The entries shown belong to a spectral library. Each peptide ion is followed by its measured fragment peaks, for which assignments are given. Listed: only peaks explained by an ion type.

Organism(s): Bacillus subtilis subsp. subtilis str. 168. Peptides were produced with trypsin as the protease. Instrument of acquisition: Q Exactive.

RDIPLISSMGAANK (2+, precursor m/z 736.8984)
* 104.05	8 Imm-M
* 129.10	86 y1-H2O+
* 130.09	18 y1-NH3+
* 147.11	40 y1+
* 199.18	29 internal LI-CO
* 227.17	10 internal LI
* 244.13	22 y2-NH3+
* 261.16	41 y2+
* 272.14	20 b2+
* 332.19	21 y3+
* 385.22	19 b3+
* 403.23	7 y4+
* 460.25	13 y5+
* 595.36	16 b5+
* 680.44	11 a6+
* 708.44	29 b6+
* 765.35	9 y8+
* 795.47	6 b7+
* 882.50	13 b8+
* 985.55	7 a9+
* 1013.55	10 b9+
* 1070.56	13 b10+
* 1088.57	10 y11+
* 1113.61	17 a11+
* 1141.60	25 b11+
* 1184.65	24 a12+
* 1212.64	28 b12+
* 1472.79	100 prec+
How sure: firm, 99%

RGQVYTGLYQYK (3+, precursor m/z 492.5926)
* 129.10	17 y1-H2O+
* 136.08	100 Imm-Y
* 147.11	11 y1+
* 292.13	10 internal YQ
* 310.18	9 y2+
* 342.19	18 b3+
* 413.26	18 a4+
* 441.26	43 b4+
* 601.30	12 y4+
* 604.31	8 b5+
* 754.38	5 y6-NH3+
* 872.45	5 y7+
How sure: firm, 99%

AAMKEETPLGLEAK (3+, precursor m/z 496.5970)
* 102.06	6 Imm-E
* 104.05	13 Imm-M
* 115.09	50 a2+
* 129.10	80 y1-H2O+
* 130.09	11 y1-NH3+
* 143.08	32 b2+
* 143.12	16 internal LG-CO
* 147.11	23 y1+
* 171.11	22 internal LG
* 183.15	40 internal PL-CO
* 200.14	7 y2-H2O+
* 201.12	9 y2-NH3+
* 211.14	10 internal PL
* 218.15	51 y2+
* 260.14	14 internal MK
* 268.16	11 internal PLG
* 300.16	13 internal GLE
* 329.18	15 y3-H2O+
* 347.19	10 y3+
* 488.24	8 internal KEET
* 513.25	6 b5-H2O+
* 517.30	100 y5+
* 531.26	6 b5+
* 630.38	36 y6+
* 660.30	21 b6+
* 727.44	79 y7+
* 743.34	21 b7-H2O+
* 761.35	33 b7+
* 1086.56	5 y10+
How sure: firm, 99%